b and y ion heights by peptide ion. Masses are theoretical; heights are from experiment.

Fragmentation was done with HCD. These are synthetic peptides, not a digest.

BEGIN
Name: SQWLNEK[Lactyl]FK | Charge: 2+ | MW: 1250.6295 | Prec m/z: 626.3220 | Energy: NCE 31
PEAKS
1) 147.1128=14 "y1"
2) 216.0979=100 "b2"
3) 294.1812=10 "y2"
4) 402.1772=17 "b3"
5) 494.2973=24 "y3"
6) 518.7767=4 "y7^2+"
7) 623.3399=14 "y4"
8) 737.3828=58 "y5"
9) 758.3468=1 "b6"
10) 850.4669=43 "y6"
11) 1036.5463=70 "y7"
END

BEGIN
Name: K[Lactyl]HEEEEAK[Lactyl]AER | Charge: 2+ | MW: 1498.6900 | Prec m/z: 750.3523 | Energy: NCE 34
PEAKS
1) 175.1190=19 "y1"
2) 338.1823=82 "b2"
3) 375.1987=9 "y3"
4) 467.2249=15 "b3"
5) 646.3519=17 "y5"
6) 650.2942=56 "y10^2+"
7) 775.3945=13 "y6"
8) 904.4371=15 "y7"
9) 1033.4796=43 "y8"
10) 1162.5222=100 "y9"
END

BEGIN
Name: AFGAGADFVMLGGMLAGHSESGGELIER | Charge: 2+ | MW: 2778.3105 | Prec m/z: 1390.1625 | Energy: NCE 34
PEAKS
1) 175.1190=81 "y1"
2) 276.1343=30 "b3"
3) 304.1616=18 "y2"
4) 417.2456=19 "y3"
5) 530.3297=27 "y4"
6) 590.2569=24 "b7"
7) 773.4152=23 "y7"
8) 836.3937=18 "b9"
9) 850.4070=17 "y17^2+"
10) 860.4472=49 "y8"
11) 967.4342=16 "b10"
12) 1076.5219=59 "y10"
13) 1213.5808=22 "y11"
14) 1270.6022=88 "y12"
15) 1341.6393=78 "y13"
16) 1454.7234=31 "y14"
17) 1585.7639=28 "y15"
18) 1642.7854=25 "y16"
19) 1699.8068=100 "y17"
20) 1812.8909=30 "y18"
21) 1943.9314=24 "y19"
END

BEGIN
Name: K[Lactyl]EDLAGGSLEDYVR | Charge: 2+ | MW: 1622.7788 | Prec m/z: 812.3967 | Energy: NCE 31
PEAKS
1) 175.1190=20 "y1"
2) 274.1874=5 "y2"
3) 330.1660=45 "b2"
4) 437.2507=22 "y3"
5) 445.1929=77 "b3"
6) 552.2776=15 "y4"
7) 558.2770=16 "b4"
8) 629.3141=9 "b5"
9) 681.3203=9 "y5"
10) 686.3356=5 "b6"
11) 725.3408=1 "b13^2+"
12) 743.3570=1 "b7"
13) 794.4043=16 "y6"
14) 881.4363=10 "y7"
15) 938.4578=18 "y8"
16) 943.4731=1 "b9"
17) 995.4792=100 "y9"
18) 1066.5164=78 "y10"
19) 1179.6005=21 "y11"
20) 1294.6273=39 "y12"
21) 1423.6699=8 "y13"
END